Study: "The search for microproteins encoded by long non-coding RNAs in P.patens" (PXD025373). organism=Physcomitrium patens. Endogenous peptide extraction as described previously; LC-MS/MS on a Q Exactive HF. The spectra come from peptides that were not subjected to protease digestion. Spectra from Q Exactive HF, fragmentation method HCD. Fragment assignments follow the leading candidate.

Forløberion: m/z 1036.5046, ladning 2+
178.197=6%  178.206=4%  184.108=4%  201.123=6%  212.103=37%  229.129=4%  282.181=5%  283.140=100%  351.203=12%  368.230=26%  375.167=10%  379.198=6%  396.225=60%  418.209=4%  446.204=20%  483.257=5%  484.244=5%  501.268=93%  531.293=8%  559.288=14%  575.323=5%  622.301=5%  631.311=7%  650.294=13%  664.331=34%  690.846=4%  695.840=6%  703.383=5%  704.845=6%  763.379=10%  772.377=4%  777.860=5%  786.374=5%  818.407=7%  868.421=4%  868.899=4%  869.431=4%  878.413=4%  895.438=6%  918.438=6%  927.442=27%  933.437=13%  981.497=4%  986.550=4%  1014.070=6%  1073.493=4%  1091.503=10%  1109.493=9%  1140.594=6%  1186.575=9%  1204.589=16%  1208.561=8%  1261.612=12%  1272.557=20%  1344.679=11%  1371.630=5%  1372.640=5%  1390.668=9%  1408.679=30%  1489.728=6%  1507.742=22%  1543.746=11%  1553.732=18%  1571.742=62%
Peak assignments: y5 at 501.268 | y6 at 664.331 | y8 at 868.421 | y9 at 981.497 | b2 at 201.123 | b5 at 575.323 | b7 at 703.383 | b8 at 818.407 | b9 at 933.437 | b11 at 1091.503 | b12 at 1204.589 | b13 at 1261.612 | b13 2+ at 631.311 | b14 at 1408.679 | b14 2+ at 704.845 | b15 at 1571.742 | b15 2+ at 786.374 | b18 2+ at 927.442 | y5-H2O at 483.257 | y5-NH3 at 484.244 | b3-H2O at 282.181 | b11-H2O at 1073.493 | b12-CH4SO at 1140.594 | b12-H2O at 1186.575 | b13-H2O 2+ at 622.301 | b14-CH4SO at 1344.679 | b14-H2O at 1390.668 | b14-H2O 2+ at 695.840 | b15-CH4SO at 1507.742 | b15-H2O at 1553.732 | b15-NH3 2+ at 777.860 | b18-H2O 2+ at 918.438 | a15 at 1543.746 | internal PN-CO at 184.108 | internal PN at 212.103 | internal PNA at 283.140 | internal YPN at 375.167 | internal PNAI at 396.225 | internal YPNA at 446.204 | y8 iso1 at 869.431
ID: VTVKM[Oxidation]GADDGTLGFYPNAIS
Certainty: 99%
Modifications: oxidation on M5; Calculated mass: 2070.9932 Da; Intensity explained: 79%; Bond coverage: 11 of 19; Observed mass: 2070.995 Da; Order not fixed by the main ion series: V1-T2, V3-M5, G6-A7, G10-T11, P16-A18, I19-S20